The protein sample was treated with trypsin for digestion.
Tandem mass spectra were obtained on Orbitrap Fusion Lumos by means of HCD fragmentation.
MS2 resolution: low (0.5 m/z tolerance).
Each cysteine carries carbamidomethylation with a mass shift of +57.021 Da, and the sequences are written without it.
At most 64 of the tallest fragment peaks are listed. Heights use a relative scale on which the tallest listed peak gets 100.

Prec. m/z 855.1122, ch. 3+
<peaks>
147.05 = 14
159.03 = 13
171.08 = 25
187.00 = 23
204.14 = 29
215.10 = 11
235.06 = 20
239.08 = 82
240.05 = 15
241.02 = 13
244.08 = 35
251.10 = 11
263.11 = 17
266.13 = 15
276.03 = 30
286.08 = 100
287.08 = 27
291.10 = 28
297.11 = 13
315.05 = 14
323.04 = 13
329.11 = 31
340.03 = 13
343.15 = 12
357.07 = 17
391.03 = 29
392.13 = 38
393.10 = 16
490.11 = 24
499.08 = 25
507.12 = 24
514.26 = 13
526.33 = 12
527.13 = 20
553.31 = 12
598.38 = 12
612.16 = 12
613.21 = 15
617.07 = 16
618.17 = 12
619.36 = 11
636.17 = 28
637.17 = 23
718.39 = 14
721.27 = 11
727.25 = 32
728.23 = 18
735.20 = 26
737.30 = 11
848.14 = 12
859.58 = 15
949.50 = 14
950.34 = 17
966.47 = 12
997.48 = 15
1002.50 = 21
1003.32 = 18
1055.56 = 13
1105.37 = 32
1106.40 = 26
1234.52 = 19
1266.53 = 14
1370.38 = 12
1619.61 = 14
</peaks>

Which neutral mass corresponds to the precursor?
It is 2562.315 Da, since (m/z − 1.00728) × 3 gives that value.

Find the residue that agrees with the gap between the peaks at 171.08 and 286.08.
It works out to 115.00, which fits aspartate (D) (residue mass 115.03).

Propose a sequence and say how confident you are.
1. LGDAVDFQVFTHKGVTLVEDTSGK [almost certain, 99%]

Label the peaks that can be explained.
mz,ion
286.08,b3
392.13,y4
727.25,y14-H2O²⁺
1105.37,y11
329.11,a4
204.14,y2
291.10,y3
636.17,y6
735.20,y7
1106.40,y11+i
171.08,b2
507.12,y5
490.11,y5-NH3
187.00,y2-NH3
357.07,b4
859.58,y16²⁺
997.48,y18²⁺
949.50,y9
147.05,y1
553.31,y11²⁺ or b6-H2O
721.27,b13-NH3²⁺ or b13-H2O²⁺

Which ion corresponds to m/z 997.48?
It is y18²⁺ at m/z 997.48: the last 18 residues (FQVFTHKGVTLVEDTSGK), charge 2+.

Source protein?
Putative major head protein (ORF122, F1D1E5, Vibrio phage), residues 240 to 263.

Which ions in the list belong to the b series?
b2, b3 and b4.